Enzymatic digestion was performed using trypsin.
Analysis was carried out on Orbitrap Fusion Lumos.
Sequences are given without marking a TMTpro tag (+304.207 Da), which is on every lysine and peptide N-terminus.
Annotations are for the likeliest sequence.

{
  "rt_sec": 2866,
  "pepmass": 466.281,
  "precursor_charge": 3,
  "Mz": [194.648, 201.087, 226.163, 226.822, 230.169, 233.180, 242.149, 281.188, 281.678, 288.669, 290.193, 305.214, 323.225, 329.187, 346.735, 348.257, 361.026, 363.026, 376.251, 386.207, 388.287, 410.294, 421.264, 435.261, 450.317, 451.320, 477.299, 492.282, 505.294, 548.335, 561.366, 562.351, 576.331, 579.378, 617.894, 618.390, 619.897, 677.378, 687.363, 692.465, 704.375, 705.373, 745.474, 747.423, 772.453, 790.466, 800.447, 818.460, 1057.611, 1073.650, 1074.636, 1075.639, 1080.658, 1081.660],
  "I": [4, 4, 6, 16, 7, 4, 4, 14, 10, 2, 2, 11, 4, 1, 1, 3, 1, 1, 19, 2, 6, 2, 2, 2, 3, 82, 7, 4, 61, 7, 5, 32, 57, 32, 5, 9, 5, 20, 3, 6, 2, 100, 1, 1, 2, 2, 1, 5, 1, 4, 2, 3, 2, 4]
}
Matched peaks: 451.320 [y1+ +K] | 226.163 [y1++] | 579.378 [y2+ +Q] | 290.193 [y2++] | 692.465 [y3+ +L] | 346.735 [y3++] | 376.251 [b1+ +A] | 505.294 [b2+ +E] | 576.331 [b3+ +A] | 705.373 [b4+ +E] | 818.460 [b5+ +L] | 561.366 [y2-H2O+] | 562.351 [y2-NH3+] | 281.678 [y2-NH3++] | 687.363 [b4-H2O+] | 800.447 [b5-H2O+] | 348.257 [a1+] | 477.299 [a2+] | 548.335 [a3+] | 677.378 [a4+] | 790.466 [a5+] | 201.087 [internal EA] | 242.149 [internal LQ] | 305.214 [cleaved tag]
Best candidate: AEAELQK
Estimated confidence: confident
Mods: only the fixed ones
Monoisotopic mass: 1395.8219 Da
Matched intensity: 81%
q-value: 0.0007
Order taken from the database: none